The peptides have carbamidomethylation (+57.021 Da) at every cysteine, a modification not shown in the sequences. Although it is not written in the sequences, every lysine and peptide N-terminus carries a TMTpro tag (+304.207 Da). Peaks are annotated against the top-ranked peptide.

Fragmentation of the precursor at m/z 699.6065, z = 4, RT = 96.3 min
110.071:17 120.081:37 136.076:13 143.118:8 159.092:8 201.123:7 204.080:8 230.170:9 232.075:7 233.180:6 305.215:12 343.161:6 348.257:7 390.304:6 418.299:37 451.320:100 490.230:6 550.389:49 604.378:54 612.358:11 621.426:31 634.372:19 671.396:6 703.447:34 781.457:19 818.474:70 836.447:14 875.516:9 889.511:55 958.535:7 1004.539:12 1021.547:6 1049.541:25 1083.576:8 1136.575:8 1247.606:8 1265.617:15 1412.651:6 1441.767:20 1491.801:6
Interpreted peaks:
451.320 → y1
550.389 → y2
621.426 → y3
781.457 → y4
418.299 → b1
604.378 → b2
703.447 → b3
818.474 → b4
889.511 → b5
1049.541 → b6
1136.575 → b7
1265.617 → b8
1412.651 → b9
1247.606 → b8-H2O
390.304 → a1
1021.547 → a6
204.080 → int. AC-CO
232.075 → int. AC
343.161 → int. GGLD
120.081 → imm. F
159.092 → imm. W
305.215 → tag ion
Peptide call: LWVDACSEM(+15.99)FGGLDICAVK, 0.99
Elemental formula: C111[13C]14H197N25[15N]4O36S3; Theoretical neutral mass: 2794.3989 Da; Bond coverage: 13 of 18; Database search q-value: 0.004; From protein: Synapsin-2 (Syn2, Q63537); Location: 356-374

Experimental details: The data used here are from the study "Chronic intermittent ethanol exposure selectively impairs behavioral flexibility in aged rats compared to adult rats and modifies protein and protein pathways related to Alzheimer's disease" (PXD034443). Organism of origin: Rattus norvegicus. Sample conditions: material: hippocampus; time: aged (70 weeks old at start); tmt mix: ethanol gavage and water gavage rats; fraction: 9. Digestion was done with trypsin. Spectrometer: Q Exactive HF.